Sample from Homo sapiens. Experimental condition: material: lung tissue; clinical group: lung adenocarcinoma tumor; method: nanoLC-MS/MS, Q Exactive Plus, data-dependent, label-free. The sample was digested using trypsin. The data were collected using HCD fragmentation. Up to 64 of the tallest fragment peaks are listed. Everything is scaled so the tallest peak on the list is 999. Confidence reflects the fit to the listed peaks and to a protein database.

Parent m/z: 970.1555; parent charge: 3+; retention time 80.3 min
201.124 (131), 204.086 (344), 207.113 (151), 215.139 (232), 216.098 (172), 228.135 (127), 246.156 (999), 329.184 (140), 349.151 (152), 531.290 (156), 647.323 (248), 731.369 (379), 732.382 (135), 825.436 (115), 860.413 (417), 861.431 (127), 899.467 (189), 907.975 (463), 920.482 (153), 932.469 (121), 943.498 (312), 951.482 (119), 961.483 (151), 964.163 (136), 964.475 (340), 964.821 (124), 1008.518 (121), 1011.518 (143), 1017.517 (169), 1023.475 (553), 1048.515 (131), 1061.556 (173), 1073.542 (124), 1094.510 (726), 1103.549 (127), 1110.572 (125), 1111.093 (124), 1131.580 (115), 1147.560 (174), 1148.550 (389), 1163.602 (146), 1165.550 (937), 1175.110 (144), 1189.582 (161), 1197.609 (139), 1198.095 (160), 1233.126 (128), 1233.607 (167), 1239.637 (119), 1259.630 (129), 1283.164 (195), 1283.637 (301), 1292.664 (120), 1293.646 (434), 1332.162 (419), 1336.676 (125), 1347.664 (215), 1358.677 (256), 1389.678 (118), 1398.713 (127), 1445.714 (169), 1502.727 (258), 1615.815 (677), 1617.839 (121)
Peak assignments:
- b(2), 215.139
- y(2), 246.156
- y(5), 531.290
- y(12) 2+, 647.323
- y(7), 731.369
- y(14) 2+, 732.382
- y(16) 2+, 825.436
- y(8), 860.413
- b(17)-NH3 2+, 899.467
- b(17) 2+, 907.975
- b(18) 2+, 943.498
- precursor-H2O 3+, 964.163
- precursor-NH3 3+, 964.475
- y(19) 2+, 1011.518
- y(9), 1023.475
- y(10), 1094.510
- y(21) 2+, 1110.572
- y(11), 1165.550
- y(22) 2+, 1175.110
- b(22) 2+, 1189.582
- y(23) 2+, 1239.637
- b(11), 1259.630
- y(24) 2+, 1283.164
- y(12), 1293.646
- b(25) 2+, 1332.162
- y(25) 2+, 1347.664
- b(12), 1358.677
- b(13), 1445.714
- b(14), 1502.727
- b(15), 1615.815
First choice: ITESEEVVSREVSGIKAAYEAELGDAR
Est. probability: 99%
Alternative assignments: -
Chemical formula: C123H202N34O47
Share of listed intensity explained: 65%
Taxon: Homo sapiens